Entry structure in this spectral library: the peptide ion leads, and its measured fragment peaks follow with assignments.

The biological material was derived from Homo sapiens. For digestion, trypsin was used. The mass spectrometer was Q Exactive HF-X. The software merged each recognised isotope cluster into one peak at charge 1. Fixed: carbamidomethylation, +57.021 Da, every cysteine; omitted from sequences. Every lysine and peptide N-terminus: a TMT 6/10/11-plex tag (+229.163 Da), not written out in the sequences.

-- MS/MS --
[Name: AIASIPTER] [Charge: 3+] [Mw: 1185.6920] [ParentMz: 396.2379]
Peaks
'110.071' '25'
'112.087' '27' [Imm-R-NH3]
'113.071' '17'
'115.087' '28'
'116.071' '41'
'120.081' '36'
'136.076' '12'
'141.066' '12'
'158.093' '70' [y1-NH3]
'171.113' '59' [int. PT-CO]
'173.129' '25'
'173.150' '13'
'175.119' '361' [y1]
'181.098' '40' [int. PT-H2O]
'188.160' '11'
'193.653' '21'
'199.108' '42' [int. PT]
'203.103' '42' [int. TE-CO]
'213.088' '17' [int. TE-H2O]
'215.451' '31'
'226.119' '24'
'230.171' '202' [intact tag]
'231.098' '59' [int. TE]
'248.181' '21'
'269.125' '45'
'273.213' '105' [a1]
'286.152' '11' [y2-H2O]
'287.136' '43' [y2-NH3]
'301.208' '383' [b1]
'304.162' '80' [y2]
'310.140' '27'
'315.260' '12'
'326.147' '17'
'343.255' '22'
'345.177' '15'
'361.184' '16'
'376.277' '78'
'386.297' '113' [a2]
'387.200' '19' [y3-H2O]
'388.184' '37' [y3-NH3]
'405.210' '354' [y3]
'414.292' '466' [b2]
'415.195' '38'
'440.227' '21'
'457.335' '48' [a3]
'458.236' '43'
'460.291' '20'
'463.309' '42'
'484.253' '74' [y4-H2O]
'484.288' '18'
'485.236' '81' [y4-NH3]
'485.330' '617' [b3]
'502.263' '999' [y4]
'513.361' '42'
'534.345' '17'
'542.351' '20'
'544.367' '161' [a4]
'554.351' '367' [b4-H2O]
'571.378' '23'
'572.362' '581' [b4]
'584.398' '36'
'585.338' '11'
'614.337' '17'
'657.452' '16'
P(correct): 0.99

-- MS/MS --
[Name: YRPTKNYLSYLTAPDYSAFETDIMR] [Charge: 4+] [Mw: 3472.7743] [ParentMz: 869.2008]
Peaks
'110.072' '97'
'120.081' '259' [Imm-F]
'136.076' '453' [Imm-Y]
'175.119' '228' [y1]
'183.150' '77'
'185.093' '113' [int. PD-CO]
'213.088' '428' [int. PD]
'217.134' '63'
'230.171' '489' [intact tag]
'245.129' '58'
'248.182' '79'
'251.103' '60' [int. SY]
'284.125' '57' [int. APD]
'289.134' '56' [y2-NH3]
'306.160' '55' [y2]
'376.151' '85' [int. PDY]
'376.277' '204'
'419.244' '264' [y3]
'445.173' '62'
'473.330' '117'
'534.272' '58' [y4]
'582.857' '56'
'635.320' '194' [y5]
'656.394' '66'
'693.426' '152'
'727.432' '79'
'748.456' '77' [int. KNYL]
'764.363' '168' [y6]
'778.516' '58'
'798.470' '101'
'806.511' '67'
'911.432' '273' [y7]
'982.469' '197' [y8]
'1069.501' '221' [y9]
'1218.740' '55' [b6]
'1232.564' '165' [y10]
'1347.591' '84' [y11]
'1353.805' '97' [a7]
'1381.805' '106' [b7]
'1444.644' '250' [y12]
'1466.893' '108'
'1493.886' '66'
'1527.994' '159'
'1553.925' '135' [a9]
'1563.907' '213' [b9-H2O]
'1580.858' '56'
'1581.921' '671' [b9]
'1673.954' '95'
'1698.968' '55'
'1716.989' '574' [a10]
'1727.972' '186' [b10-NH3]
'1737.991' '412'
'1744.985' '827' [b10]
'1830.078' '167' [a11]
'1858.070' '647' [b11]
'1915.098' '363'
'1931.121' '138' [a12]
'1941.105' '999' [b12-H2O]
'1959.118' '513' [b12]
'2012.139' '113' [b13-H2O]
'2030.155' '123' [b13]
'2242.235' '99' [b15]
'2244.243' '61'
'2487.341' '114'
P(correct): 0.99

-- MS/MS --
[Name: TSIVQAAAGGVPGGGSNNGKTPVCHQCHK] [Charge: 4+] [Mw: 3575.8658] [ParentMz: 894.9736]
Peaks
'101.071' '25' [Imm-Q]
'110.071' '13' [Imm-H]
'138.055' '28'
'143.082' '13' [int. AA]
'144.066' '16'
'168.066' '13'
'186.077' '16'
'186.088' '14' [int. AGG]
'200.103' '16' [int. QA]
'204.087' '31'
'228.135' '21' [int. VQ]
'230.171' '104' [intact tag]
'257.125' '15' [int. AAGG]
'257.161' '11'
'271.141' '14' [int. QAA]
'331.219' '13' [b1]
'376.277' '80' [y1]
'418.251' '36' [b2]
'503.340' '23' [a3]
'513.337' '65' [y2]
'531.336' '176' [b3]
'630.404' '272' [b4]
'647.431' '13'
'673.367' '71' [y3]
'758.463' '369' [b5]
'784.399' '30' [y4-NH3]
'801.425' '42' [y4]
'812.472' '20' [b6-NH3]
'829.500' '547' [b6]
'900.537' '345' [b7]
'938.485' '47' [y5]
'971.575' '131' [b8]
'998.524' '24'
'1028.597' '67' [b9]
'1085.618' '176' [b10]
'1098.513' '40' [y6]
'1099.575' '29'
'1156.693' '24' [a11]
'1184.688' '45' [b11]
'1294.636' '100' [y8]
'1395.680' '21' [y9]
'1592.786' '18' [b28-NH3^2]
'1721.846' '15'
'1789.964' '85'
'1810.967' '22'
'1925.010' '18'
'2018.932' '16'
'2125.089' '15' [y14]
'2221.059' '27'
'2237.077' '56'
'2239.091' '22'
'2239.122' '13' [y16]
'2240.109' '52'
'2296.148' '51' [y17]
'2350.176' '16'
'2358.167' '12'
'2376.182' '200' [y18-NH3]
'2394.205' '999'
'2417.258' '15'
'2435.294' '10'
'2607.310' '33'
'2637.373' '22'
'2678.353' '18'
P(correct): 0.99

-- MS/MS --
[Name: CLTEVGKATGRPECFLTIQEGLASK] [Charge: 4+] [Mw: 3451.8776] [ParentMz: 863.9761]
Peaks
'101.071' '103' [Imm-Q]
'110.071' '108'
'120.081' '105' [Imm-F]
'136.076' '57'
'143.118' '50'
'173.150' '67'
'175.119' '58'
'187.145' '66'
'230.171' '774' [intact tag]
'242.151' '50' [int. IQ]
'258.109' '72' [int. QE]
'315.131' '62' [int. QEG]
'362.207' '78' [a1]
'376.277' '398' [y1]
'390.202' '184' [b1]
'463.309' '688' [y2]
'503.286' '65' [b2]
'534.346' '782' [y3]
'604.335' '52' [b3]
'647.431' '140' [y4]
'704.453' '581' [y5]
'733.377' '154' [b4]
'833.496' '331' [y6]
'943.545' '82' [y7-H2O]
'944.528' '139' [y7-NH3]
'961.555' '197' [y7]
'1061.054' '48'
'1246.727' '99' [b7]
'1317.766' '66' [b8]
'1614.911' '145' [b11-NH3]
'1631.935' '118' [b11]
'1726.921' '232'
'1727.457' '112'
'1841.003' '56' [b13-NH3]
'1858.032' '128' [b13]
'1990.069' '70' [a14]
'2001.035' '72' [b14-NH3]
'2018.068' '134' [b14]
'2137.137' '399' [a15]
'2148.107' '76' [b15-NH3]
'2165.132' '316' [b15]
'2206.146' '97'
'2250.221' '318' [a16]
'2278.216' '549' [b16]
'2335.244' '631'
'2351.266' '342' [a17]
'2361.252' '711' [b17-H2O]
'2379.265' '999' [b17]
'2448.319' '75'
'2464.349' '191' [a18]
'2474.338' '171' [b18-H2O]
'2492.339' '343' [b18]
'2509.372' '156'
'2592.417' '118' [a19]
'2620.408' '516' [b19]
'2721.456' '50' [a20]
'2749.450' '280' [b20]
'2788.447' '72' [b21-H2O]
'2806.470' '360' [b21]
'2919.561' '62' [b22]
'3138.623' '52'
'3279.756' '141'
'3296.772' '486'
'3435.873' '147'
P(correct): 0.99